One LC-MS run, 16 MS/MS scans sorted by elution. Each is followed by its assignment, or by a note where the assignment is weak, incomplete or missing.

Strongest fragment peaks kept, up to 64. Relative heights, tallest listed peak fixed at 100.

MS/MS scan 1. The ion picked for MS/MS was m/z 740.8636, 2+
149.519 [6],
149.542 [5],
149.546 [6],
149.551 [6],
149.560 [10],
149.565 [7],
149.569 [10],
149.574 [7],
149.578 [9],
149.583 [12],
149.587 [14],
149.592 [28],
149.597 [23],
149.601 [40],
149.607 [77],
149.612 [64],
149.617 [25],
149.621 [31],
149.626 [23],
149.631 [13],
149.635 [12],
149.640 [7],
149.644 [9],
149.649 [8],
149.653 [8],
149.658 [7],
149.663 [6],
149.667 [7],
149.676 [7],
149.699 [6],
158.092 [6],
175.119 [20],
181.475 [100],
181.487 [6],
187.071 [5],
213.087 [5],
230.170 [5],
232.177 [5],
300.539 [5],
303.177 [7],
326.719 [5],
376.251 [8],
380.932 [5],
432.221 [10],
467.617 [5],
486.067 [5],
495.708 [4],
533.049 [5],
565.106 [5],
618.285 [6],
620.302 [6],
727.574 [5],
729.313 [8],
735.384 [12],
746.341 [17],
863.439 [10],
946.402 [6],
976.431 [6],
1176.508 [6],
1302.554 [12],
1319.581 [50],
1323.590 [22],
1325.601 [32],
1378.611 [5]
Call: (tmtpro)-AETEQGEQ(deam)QR (moderate, 80%); else (tmtpro)-AETEQGEQQ(deam)R (very low, 5%)
The site of the modification is ambiguous.
What each peak is (first sequence):
ion	m/z
y1-NH3	158.092
y1	175.119
y2	303.177
b1	376.251
y3	432.221
y5	618.285
y6-NH3	729.313
b4	735.384
y6	746.341
b5	863.439
y8	976.431

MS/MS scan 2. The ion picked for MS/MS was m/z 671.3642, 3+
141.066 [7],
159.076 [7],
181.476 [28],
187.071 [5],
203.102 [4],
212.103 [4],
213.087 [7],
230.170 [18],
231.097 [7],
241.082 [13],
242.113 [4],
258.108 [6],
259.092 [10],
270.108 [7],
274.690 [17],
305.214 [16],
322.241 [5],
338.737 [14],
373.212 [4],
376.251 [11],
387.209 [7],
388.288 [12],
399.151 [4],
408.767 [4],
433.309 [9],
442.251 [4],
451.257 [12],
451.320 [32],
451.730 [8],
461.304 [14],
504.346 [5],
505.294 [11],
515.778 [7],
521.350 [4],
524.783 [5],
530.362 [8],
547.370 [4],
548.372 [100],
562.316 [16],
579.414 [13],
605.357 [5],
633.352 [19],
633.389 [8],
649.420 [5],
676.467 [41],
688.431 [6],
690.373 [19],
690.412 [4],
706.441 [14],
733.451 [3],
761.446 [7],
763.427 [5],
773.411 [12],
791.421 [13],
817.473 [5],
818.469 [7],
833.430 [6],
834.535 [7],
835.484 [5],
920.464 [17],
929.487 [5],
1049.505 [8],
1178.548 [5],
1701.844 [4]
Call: K(tmtpro)AEGAGTEEEGTPK(tmtpro) (moderate, 75%); else (tmtpro)-KAEGAGTEEEGTPK(tmtpro) (very low, 20%)
The site of the modification is ambiguous.
What each peak is (first sequence):
ion	m/z
internal AEG	258.108
y2^2	274.690
intact tag	305.214
y1-H2O	433.309
b7-H2O^2	451.257
y1	451.320
b2	504.346
b8-H2O^2	515.778
b8^2	524.783
y2-H2O	530.362
y2	548.372
b3	633.389
y3	649.420
y4-H2O	688.431
b4	690.412
y4	706.441
a5	733.451
b5	761.446
y5-H2O	817.473
b6	818.469
y5	835.484

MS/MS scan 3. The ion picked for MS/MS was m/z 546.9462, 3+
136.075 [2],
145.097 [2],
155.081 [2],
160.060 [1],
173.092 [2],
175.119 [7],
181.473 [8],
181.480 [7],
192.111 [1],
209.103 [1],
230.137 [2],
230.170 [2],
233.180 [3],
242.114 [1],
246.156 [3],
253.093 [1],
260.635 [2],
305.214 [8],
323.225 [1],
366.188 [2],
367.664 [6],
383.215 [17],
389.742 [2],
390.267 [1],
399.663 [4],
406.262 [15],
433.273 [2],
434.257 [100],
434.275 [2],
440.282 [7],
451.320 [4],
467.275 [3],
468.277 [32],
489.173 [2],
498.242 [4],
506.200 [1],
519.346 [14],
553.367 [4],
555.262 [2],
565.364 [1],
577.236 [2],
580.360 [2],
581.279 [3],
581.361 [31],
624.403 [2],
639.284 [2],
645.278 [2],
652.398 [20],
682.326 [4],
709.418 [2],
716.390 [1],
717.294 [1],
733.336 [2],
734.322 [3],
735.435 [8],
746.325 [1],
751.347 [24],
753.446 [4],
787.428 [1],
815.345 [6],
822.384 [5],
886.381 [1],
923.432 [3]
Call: (tmtpro)-YLATAS(-h2o)TM(ox)DHAR (high, 85%)
What each peak is:
ion	m/z
imm. Y	136.075
y1	175.119
y3^2	192.111
internal TAS(-h2o)	242.114
y2	246.156
intact tag	305.214
y3-NH3	366.188
y3	383.215
y7-NH3^2	399.663
a1	440.282
b1	468.277
y4	498.242
a2	553.367
y5-CH4SO	581.279
b2	581.361
a3	624.403
y5	645.278
b3	652.398
y6-CH4SO	682.326
b4-H2O	735.435
y6	746.325
y7-CH4SO	751.347
b4	753.446
y7	815.345
y8-CH4SO	822.384
y8	886.381
y9-CH4SO	923.432

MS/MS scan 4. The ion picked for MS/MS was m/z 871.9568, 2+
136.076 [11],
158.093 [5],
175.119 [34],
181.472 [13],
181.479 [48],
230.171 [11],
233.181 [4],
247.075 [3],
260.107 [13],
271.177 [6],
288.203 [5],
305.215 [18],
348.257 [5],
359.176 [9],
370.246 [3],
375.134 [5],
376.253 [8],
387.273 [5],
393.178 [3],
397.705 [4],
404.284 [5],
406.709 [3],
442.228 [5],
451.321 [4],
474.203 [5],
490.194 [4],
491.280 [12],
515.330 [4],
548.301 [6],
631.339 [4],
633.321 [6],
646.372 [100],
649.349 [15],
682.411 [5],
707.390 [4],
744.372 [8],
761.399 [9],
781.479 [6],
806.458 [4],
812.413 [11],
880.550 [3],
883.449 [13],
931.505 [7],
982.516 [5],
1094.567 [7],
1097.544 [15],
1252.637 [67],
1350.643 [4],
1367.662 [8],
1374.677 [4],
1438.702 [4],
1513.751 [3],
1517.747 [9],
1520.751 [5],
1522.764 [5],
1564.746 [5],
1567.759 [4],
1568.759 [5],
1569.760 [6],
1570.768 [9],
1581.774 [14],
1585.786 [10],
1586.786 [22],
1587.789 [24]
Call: (tmtpro)-ADGTYAVDMQVLR (very high, 99%)
Specificity: one end was not made by the enzyme
What each peak is:
ion	m/z
imm. Y	136.076
y1-NH3	158.093
y1	175.119
internal DM	247.075
internal MQ	260.107
y2-NH3	271.177
y2	288.203
intact tag	305.215
a1	348.257
internal MQV	359.176
y3-NH3	370.246
internal DMQ	375.134
b1	376.253
y3	387.273
internal GTYA	393.178
internal VDMQ	474.203
b2	491.280
y4	515.330
b3	548.301
b4-H2O	631.339
y5	646.372
b4	649.349
y6-NH3	744.372
y6	761.399
b5	812.413
b6	883.449
y8	931.505
b7	982.516
y9	1094.567
b8	1097.544
y11	1252.637
y12-NH3	1350.643
y12	1367.662

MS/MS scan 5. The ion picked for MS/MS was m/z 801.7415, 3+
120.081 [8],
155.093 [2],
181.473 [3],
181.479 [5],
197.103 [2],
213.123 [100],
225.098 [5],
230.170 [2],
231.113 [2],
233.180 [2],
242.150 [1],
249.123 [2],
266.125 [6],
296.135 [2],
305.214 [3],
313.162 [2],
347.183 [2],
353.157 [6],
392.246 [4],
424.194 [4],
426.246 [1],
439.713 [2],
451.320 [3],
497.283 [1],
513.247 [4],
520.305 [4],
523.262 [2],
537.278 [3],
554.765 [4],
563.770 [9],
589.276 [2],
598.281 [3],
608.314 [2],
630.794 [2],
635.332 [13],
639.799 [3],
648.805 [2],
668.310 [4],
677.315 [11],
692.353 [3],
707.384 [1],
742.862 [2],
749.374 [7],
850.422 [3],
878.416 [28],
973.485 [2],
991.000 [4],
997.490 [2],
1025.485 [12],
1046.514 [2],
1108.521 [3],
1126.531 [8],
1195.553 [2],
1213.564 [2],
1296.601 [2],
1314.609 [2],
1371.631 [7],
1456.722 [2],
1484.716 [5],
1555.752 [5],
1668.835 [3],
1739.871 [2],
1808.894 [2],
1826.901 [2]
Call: (tmtpro)-SQDGGEFTSTGLALASHQVPP (very high, 99%)
Specificity: one end was not made by the enzyme
What each peak is:
ion	m/z
imm. F	120.081
internal SH-CO	197.103
y2	213.123
internal SH	225.098
internal FT-H2O	231.113
internal GLA	242.150
internal FT	249.123
internal HQ	266.125
internal ASH	296.135
intact tag	305.214
internal SHQ	353.157
b1	392.246
internal ASHQ	424.194
b2	520.305
b3	635.332
b4	692.353
b5	749.374
a6	850.422
b6	878.416
b17-H2O^2	973.485
y20-H2O^2	997.490
b7	1025.485
b18^2	1046.514
b8-H2O	1108.521
b8	1126.531
b9-H2O	1195.553
b9	1213.564
b10-H2O	1296.601
b10	1314.609
b11	1371.631
a12	1456.722
b12	1484.716
b13	1555.752
b14	1668.835
b15	1739.871
b16-H2O	1808.894
b16	1826.901

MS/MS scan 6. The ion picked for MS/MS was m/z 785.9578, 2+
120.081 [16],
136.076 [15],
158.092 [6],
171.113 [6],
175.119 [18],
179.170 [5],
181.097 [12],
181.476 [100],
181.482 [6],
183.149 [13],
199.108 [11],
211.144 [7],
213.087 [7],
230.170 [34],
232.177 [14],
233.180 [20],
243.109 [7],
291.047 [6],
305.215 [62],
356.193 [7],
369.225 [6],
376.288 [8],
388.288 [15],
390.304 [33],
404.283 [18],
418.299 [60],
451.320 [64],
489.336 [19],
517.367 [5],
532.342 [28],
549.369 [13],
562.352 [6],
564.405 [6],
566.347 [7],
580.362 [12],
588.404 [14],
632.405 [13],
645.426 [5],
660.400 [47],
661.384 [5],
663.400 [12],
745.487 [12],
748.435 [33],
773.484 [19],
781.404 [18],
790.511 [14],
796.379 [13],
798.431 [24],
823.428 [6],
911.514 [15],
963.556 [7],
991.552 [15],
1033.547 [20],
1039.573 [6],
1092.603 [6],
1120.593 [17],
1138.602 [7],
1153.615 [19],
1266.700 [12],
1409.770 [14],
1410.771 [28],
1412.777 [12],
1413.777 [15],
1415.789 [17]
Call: (tmtpro)-LNQLW(diox)EK(tmtpro) (high, 90%)
What each peak is:
ion	m/z
intact tag	305.215
internal NQL	356.193
a1	390.304
b1	418.299
y1	451.320
b2	532.342
y2-H2O	562.352
y2	580.362
a3	632.405
b3	660.400
a4	745.487
b4	773.484
y3-NH3	781.404
y3	798.431
y4	911.514
a5	963.556
b5	991.552
y5	1039.573
a6	1092.603
b6	1120.593
y6	1153.615

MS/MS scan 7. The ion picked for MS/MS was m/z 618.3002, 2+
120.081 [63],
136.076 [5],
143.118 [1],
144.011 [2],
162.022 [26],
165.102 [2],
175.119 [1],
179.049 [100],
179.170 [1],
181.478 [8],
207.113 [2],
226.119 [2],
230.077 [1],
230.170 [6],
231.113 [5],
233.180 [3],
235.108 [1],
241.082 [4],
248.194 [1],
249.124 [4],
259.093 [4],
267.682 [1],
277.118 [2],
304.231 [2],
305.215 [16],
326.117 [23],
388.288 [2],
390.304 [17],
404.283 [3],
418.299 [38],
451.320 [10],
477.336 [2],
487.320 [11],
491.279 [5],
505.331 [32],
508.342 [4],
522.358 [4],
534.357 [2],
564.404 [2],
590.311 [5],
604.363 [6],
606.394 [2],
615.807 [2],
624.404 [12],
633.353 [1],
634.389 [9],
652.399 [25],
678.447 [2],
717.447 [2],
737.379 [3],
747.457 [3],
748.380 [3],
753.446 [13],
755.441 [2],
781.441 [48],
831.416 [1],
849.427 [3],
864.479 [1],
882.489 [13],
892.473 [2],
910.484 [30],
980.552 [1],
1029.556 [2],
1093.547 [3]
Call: (tmtpro)-ISFEEFC(cam) (very high, 98%)
Specificity: one end was not made by the enzyme
What each peak is:
ion	m/z
imm. F	120.081
y1	179.049
internal SF-CO	207.113
internal SF	235.108
internal EE-H2O	241.082
internal FE-CO	249.124
internal EE	259.093
internal FE	277.118
intact tag	305.215
y2	326.117
a1	390.304
b1	418.299
a2	477.336
b2-H2O	487.320
b2	505.331
a3	624.404
b3-H2O	634.389
b3	652.399
a4	753.446
b4	781.441
a5	882.489
b5-H2O	892.473
b5	910.484

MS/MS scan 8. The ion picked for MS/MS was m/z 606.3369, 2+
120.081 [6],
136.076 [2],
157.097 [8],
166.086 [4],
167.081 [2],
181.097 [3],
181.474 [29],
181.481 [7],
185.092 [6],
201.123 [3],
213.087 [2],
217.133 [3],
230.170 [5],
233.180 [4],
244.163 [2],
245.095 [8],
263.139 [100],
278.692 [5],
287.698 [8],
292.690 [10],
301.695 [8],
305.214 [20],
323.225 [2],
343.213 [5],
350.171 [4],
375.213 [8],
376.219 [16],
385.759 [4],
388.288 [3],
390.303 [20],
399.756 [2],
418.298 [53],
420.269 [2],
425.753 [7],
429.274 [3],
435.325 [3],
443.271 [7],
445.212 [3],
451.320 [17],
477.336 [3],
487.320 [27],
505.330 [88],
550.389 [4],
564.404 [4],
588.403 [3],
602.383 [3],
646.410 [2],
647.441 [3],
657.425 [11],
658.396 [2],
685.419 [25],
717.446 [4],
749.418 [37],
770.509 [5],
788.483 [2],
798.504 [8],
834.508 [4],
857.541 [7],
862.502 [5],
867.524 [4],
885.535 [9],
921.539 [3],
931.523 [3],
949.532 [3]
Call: (tmtpro)-ISPM(ox)LSPF (very high, 99%)
Specificity: one end was not made by the enzyme
What each peak is:
ion	m/z
imm. F	120.081
internal SP-CO	157.097
y1	166.086
internal SP-H2O	167.081
internal SP	185.092
internal LS	201.123
internal PM(ox)	245.095
y2	263.139
intact tag	305.214
y3	350.171
a1	390.303
b1	418.298
internal SPM(ox)L	445.212
a2	477.336
b2-H2O	487.320
b2	505.330
b3	602.383
b4-CH4SO	685.419
b4	749.418
b5-CH4SO	798.504
a5	834.508
b5	862.502
b6-CH4SO	885.535
a6	921.539
b6-H2O	931.523
b6	949.532

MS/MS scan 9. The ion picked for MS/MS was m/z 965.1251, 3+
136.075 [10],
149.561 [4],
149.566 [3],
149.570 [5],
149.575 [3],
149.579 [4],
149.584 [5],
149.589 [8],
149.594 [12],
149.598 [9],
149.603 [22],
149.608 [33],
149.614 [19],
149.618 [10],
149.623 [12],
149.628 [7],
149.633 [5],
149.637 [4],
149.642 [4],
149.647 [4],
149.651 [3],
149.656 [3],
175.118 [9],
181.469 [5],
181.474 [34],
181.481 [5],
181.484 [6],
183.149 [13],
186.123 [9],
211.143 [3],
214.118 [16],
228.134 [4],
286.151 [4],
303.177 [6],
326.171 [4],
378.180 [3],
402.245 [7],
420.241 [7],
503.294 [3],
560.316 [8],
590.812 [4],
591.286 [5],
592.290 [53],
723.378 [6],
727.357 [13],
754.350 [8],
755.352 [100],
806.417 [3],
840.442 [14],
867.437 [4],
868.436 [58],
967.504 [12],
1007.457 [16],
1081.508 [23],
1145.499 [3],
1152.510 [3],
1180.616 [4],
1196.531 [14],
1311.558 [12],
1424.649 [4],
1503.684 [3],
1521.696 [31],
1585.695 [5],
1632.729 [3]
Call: (tmtpro)-DGDYIVNVQPIDDGW(diox)M(ox)YGTVQR (high, 85%)
What each peak is:
ion	m/z
imm. Y	136.075
y1	175.118
internal PI-CO	183.149
internal VN-CO	186.123
internal PI	211.143
internal VN	214.118
internal VQ	228.134
y2-NH3	286.151
y2	303.177
internal PID	326.171
y3	402.245
b1	420.241
y4	503.294
y5	560.316
b3	592.290
y6	723.378
a4	727.357
b4	755.352
y7-CH4SO	806.417
a5	840.442
b5	868.436
b6	967.504
y9-CH4SO	1081.508
y9	1145.499
b8	1180.616
y10-CH4SO	1196.531
y11-CH4SO	1311.558
y12-CH4SO	1424.649
y13-CH4SO	1521.696
y13	1585.695

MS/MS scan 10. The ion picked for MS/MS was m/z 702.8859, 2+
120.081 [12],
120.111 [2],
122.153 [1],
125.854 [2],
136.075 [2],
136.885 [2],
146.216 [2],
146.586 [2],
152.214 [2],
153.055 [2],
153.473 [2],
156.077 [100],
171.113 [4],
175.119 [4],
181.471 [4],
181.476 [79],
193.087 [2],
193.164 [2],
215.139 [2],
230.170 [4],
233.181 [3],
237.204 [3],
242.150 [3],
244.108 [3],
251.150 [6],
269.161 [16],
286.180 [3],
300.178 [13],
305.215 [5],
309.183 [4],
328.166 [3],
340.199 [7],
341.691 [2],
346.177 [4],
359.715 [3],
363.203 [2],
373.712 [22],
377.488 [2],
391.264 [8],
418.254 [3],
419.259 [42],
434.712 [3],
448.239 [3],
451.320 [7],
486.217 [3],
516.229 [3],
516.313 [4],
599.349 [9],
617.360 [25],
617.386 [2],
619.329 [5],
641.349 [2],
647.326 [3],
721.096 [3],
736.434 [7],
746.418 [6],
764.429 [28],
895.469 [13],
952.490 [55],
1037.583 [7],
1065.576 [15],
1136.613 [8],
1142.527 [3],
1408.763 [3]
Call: (tmtpro)-NPTFMGLALH (very high, 99%)
Specificity: one end was not made by the enzyme
What each peak is:
ion	m/z
imm. F	120.081
y1	156.077
internal GL	171.113
internal GLA	242.150
y2-H2O	251.150
y2	269.161
intact tag	305.215
internal PTF-H2O	328.166
y3	340.199
internal PTF	346.177
a1	391.264
b1	419.259
b2	516.313
b3-H2O	599.349
b3	617.360
y6	641.349
internal PTFMGL	647.326
a4	736.434
b4-H2O	746.418
b4	764.429
b5	895.469
b6	952.490
a7	1037.583
b7	1065.576
b8	1136.613

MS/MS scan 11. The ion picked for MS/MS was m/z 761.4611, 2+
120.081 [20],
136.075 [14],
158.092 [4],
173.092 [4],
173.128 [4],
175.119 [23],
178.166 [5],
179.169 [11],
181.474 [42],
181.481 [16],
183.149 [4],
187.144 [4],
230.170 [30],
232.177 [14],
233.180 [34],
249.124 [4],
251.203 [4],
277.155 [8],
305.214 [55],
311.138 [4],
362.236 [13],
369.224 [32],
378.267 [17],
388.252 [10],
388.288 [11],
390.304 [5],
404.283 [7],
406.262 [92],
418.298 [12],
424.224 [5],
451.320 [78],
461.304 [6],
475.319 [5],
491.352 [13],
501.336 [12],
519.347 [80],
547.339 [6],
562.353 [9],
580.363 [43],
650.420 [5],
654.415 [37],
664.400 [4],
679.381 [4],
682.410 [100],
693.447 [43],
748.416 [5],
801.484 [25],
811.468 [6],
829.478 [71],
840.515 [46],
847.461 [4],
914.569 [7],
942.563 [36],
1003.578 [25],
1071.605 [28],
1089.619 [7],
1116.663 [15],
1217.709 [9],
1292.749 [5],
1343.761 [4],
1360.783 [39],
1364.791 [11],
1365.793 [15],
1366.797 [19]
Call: (tmtpro)-TLYFLEK(tmtpro) (high, 90%); else (tmtpro)-TLYFIEK(tmtpro) (very low, 5%)
The sequence fits with Ile and with Leu.
Specificity: one end was not made by the enzyme
What each peak is (first sequence):
ion	m/z
imm. F	120.081
imm. Y	136.075
internal LY	277.155
intact tag	305.214
internal YF	311.138
a1	378.267
b1	406.262
internal LYF	424.224
y1	451.320
a2	491.352
b2-H2O	501.336
b2	519.347
y2-H2O	562.353
y2	580.363
a3	654.415
b3-H2O	664.400
b3	682.410
y3	693.447
a4	801.484
b4-H2O	811.468
b4	829.478
y4	840.515
a5	914.569
b5	942.563
y5	1003.578
b6	1071.605
y6	1116.663

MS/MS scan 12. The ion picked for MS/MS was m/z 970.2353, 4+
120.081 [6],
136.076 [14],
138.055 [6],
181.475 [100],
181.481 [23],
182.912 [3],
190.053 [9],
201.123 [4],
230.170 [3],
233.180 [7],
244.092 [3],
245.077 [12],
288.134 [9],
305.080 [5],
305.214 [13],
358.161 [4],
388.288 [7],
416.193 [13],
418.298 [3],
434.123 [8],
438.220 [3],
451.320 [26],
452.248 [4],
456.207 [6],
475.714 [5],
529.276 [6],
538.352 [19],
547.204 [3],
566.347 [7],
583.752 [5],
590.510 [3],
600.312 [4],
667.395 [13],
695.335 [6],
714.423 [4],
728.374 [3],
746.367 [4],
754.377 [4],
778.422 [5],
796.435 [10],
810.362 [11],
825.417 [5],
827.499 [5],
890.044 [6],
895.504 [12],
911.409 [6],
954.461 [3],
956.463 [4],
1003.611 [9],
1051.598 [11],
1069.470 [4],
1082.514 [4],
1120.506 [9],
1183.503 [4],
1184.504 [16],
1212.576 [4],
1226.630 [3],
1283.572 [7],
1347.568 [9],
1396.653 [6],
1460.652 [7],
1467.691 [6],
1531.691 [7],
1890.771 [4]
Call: (tmtpro)-M(ox)NEDTGTDYLAPWQLAQ(deam)VADGGGIGVVEESK(tmtpro) isolated at M+2 (low, 40%); else (tmtpro)-M(ox)NEDTGTDYLAPWQ(deam)LAQVADGGGIGVVEESK(tmtpro) isolated at M+2 (low, 40%)
What each peak is (first sequence):
ion	m/z
imm. Y	136.076
internal ADG	244.092
intact tag	305.214
internal VEE	358.161
y1	451.320
b1	452.248
y2	538.352
y3	667.395
b3	695.335
b4-CH4SO	746.367
y4-H2O	778.422
y4	796.435
b4	810.362
y5	895.504
b5	911.409
y7	1051.598
b7	1069.470
b8-CH4SO	1120.506
b8	1184.504
b9-CH4SO	1283.572
b9	1347.568
b10-CH4SO	1396.653
b10	1460.652
b11-CH4SO	1467.691
b11	1531.691

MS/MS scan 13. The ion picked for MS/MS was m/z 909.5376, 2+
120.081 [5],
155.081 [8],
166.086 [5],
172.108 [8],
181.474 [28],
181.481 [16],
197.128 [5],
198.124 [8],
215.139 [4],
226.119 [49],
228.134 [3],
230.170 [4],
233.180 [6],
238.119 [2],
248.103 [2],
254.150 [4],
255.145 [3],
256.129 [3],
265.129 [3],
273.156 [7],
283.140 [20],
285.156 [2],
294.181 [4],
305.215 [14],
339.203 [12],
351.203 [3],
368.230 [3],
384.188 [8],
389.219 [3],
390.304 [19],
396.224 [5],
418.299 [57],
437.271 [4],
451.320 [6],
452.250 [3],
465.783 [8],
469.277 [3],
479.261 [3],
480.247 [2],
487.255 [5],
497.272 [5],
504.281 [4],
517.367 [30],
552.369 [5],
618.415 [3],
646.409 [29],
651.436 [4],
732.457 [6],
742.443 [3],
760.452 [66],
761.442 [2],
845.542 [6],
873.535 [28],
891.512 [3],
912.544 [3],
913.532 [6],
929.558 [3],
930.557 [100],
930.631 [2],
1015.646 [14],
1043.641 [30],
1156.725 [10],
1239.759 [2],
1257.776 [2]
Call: (tmtpro)-IVENLGILTGPQLF (very high, 99%)
Specificity: one end was not made by the enzyme
What each peak is:
ion	m/z
imm. F	120.081
internal GP	155.081
y1	166.086
internal LT-H2O	197.128
internal PQ-CO	198.124
internal LT	215.139
internal PQ	226.119
internal NL	228.134
internal TGP-H2O	238.119
internal TGP	256.129
internal GPQ	283.140
internal NLG	285.156
intact tag	305.215
internal PQL	339.203
internal TGPQ	384.188
y3-H2O	389.219
a1	390.304
internal GPQL	396.224
b1	418.299
y4-NH3	487.255
y4	504.281
b2	517.367
a3	618.415
b3	646.409
a4	732.457
b4-H2O	742.443
b4	760.452
a5	845.542
b5	873.535
b6-H2O	912.544
b6-NH3	913.532
b6	930.557
a7	1015.646
b7	1043.641
b8	1156.725
b9-H2O	1239.759
b9	1257.776

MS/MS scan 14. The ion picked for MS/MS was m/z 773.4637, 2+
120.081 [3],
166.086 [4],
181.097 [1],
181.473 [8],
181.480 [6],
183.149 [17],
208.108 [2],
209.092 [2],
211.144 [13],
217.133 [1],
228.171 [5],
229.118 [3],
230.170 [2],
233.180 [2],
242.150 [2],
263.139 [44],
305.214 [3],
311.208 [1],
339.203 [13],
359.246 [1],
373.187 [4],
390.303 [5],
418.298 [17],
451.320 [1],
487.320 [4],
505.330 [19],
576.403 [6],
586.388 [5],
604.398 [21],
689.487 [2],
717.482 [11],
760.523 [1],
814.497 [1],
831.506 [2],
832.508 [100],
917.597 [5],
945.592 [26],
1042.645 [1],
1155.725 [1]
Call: (tmtpro)-LSVLDLPLQPF (very high, 99%)
Specificity: one end was not made by the enzyme
What each peak is:
ion	m/z
imm. F	120.081
y1	166.086
internal LP-CO	183.149
internal LP	211.144
internal LD	229.118
internal LQ	242.150
y2	263.139
intact tag	305.214
internal PLQ	339.203
y3-H2O	373.187
a1	390.303
b1	418.298
b2-H2O	487.320
b2	505.330
a3	576.403
b3-H2O	586.388
b3	604.398
a4	689.487
b4	717.482
b5-H2O	814.497
b5	832.508
a6	917.597
b6	945.592
b7	1042.645
b8	1155.725

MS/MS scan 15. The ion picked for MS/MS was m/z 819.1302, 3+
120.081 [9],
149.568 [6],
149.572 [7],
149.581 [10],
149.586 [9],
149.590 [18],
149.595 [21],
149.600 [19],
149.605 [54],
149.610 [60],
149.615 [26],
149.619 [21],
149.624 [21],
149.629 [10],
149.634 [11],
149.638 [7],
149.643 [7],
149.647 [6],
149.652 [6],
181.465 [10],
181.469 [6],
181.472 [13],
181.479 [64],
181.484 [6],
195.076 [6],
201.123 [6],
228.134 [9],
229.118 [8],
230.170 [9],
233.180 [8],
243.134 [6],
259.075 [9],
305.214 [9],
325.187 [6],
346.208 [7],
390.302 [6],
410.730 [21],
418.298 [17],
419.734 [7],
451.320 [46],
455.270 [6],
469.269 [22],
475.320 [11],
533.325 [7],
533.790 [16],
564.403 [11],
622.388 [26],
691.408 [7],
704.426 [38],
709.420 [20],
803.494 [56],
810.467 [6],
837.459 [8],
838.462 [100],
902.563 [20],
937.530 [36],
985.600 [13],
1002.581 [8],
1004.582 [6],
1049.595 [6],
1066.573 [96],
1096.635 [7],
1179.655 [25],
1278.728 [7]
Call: (tmtpro)-LGFSEVELVQM(ox)VVD(-h2o)GVK(tmtpro) (high, 85%)
What each peak is:
ion	m/z
imm. F	120.081
internal EV-CO	201.123
internal VQ	228.134
internal EV	229.118
internal EL	243.134
intact tag	305.214
a1	390.302
b1	418.298
y1	451.320
b2	475.320
b3	622.388
b4-H2O	691.408
y4	704.426
b4	709.420
y5	803.494
a5	810.467
b5	838.462
y6	902.563
b6	937.530
y7-CH4SO	985.600
y7	1049.595
b7	1066.573
b8	1179.655
b9	1278.728

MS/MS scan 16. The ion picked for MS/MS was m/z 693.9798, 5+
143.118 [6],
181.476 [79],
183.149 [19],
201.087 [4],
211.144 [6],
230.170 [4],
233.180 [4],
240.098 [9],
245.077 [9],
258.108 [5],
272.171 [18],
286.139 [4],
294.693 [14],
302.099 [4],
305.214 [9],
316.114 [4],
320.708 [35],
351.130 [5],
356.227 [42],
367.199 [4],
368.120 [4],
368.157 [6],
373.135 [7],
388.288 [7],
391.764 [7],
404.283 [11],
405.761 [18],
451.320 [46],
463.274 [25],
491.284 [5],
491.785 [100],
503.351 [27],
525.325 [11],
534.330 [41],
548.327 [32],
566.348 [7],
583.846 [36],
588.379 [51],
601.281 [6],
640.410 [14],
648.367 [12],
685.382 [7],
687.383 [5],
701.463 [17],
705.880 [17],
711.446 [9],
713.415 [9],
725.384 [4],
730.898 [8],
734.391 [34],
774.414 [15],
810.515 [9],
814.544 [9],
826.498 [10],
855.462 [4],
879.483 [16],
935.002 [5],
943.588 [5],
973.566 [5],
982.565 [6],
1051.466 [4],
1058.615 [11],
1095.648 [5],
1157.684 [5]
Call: (tmtpro)-VVHAVDGIAEN(deam)GIQPLSSSEVDELIHK(tmtpro) (high, 90%)
What each peak is:
ion	m/z
internal PL-CO	183.149
internal AE	201.087
internal PL	211.144
internal EN(deam)	245.077
internal AVD	286.139
y2^2	294.693
internal EN(deam)G	302.099
intact tag	305.214
internal AEN(deam)	316.114
b3^2	320.708
b4^2	356.227
internal AEN(deam)G	373.135
b1	404.283
b5^2	405.761
y1	451.320
b6^2	463.274
b7^2	491.785
b2	503.351
b8^2	548.327
b9^2	583.846
y2	588.379
internal PLSSSE	601.281
b3	640.410
b10^2	648.367
y9^2	687.383
y3	701.463
b11^2	705.880
b4	711.446
b12-H2O^2	725.384
y10^2	730.898
b12^2	734.391
y11^2	774.414
b5	810.515
y4	814.544
y13^2	879.483
y14-NH3^2	935.002
y5	943.588
b7	982.565
y6	1058.615
b8	1095.648
y7	1157.684

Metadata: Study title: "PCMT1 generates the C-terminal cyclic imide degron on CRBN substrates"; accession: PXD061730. Organisms in this study: Homo sapiens and Mus musculus. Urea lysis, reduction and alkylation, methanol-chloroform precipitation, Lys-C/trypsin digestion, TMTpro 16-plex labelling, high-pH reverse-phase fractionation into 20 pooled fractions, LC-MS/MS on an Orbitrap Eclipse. Recorded for this sample: run type: fraction series; material: hippocampus; tmt channels: wild type and Crbn knockout mice (4 each); fraction: 4. Protease used: trypsin. The instrument was Orbitrap Eclipse, and the fragmentation method was HCD.